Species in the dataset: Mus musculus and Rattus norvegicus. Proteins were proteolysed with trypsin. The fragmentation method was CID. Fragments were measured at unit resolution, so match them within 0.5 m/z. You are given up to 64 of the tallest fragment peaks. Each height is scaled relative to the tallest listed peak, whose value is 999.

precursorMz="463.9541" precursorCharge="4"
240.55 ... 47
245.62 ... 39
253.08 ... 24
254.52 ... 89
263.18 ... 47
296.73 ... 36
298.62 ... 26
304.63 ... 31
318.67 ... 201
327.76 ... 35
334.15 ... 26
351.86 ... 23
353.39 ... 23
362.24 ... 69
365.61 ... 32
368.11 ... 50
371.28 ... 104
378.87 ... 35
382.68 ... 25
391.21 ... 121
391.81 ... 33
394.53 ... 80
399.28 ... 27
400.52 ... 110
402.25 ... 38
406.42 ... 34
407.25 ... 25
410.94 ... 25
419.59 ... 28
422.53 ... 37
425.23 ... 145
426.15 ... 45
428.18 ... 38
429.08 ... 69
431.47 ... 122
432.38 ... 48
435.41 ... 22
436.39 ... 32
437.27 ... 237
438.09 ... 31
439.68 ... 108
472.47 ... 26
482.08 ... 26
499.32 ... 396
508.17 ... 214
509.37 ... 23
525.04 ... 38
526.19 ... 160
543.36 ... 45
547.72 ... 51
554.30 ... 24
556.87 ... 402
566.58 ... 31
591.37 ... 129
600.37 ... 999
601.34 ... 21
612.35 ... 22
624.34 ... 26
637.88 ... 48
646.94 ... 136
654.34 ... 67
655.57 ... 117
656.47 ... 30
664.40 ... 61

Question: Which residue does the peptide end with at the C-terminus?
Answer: Arginine (R).

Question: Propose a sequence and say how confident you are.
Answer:
  HDDGTQSDSENAGAHRR (high)

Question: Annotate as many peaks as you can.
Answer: 391.21: y7²⁺; 499.32: y9²⁺; 556.87: y10²⁺; 600.37: y11²⁺; 253.08: b2; 368.11: b3; 425.23: b4; 526.19: b5; 654.34: b6; 371.28: b7²⁺; 591.37: y11-H2O²⁺; 655.57: y12-H2O²⁺; 508.17: b5-H2O; 426.15: b4+i; 509.37: b5-H2O+i

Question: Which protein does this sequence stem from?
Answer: Centrosomal protein of 170 kDa (Cep170, Q6A065, Mus musculus), residues 372 to 388.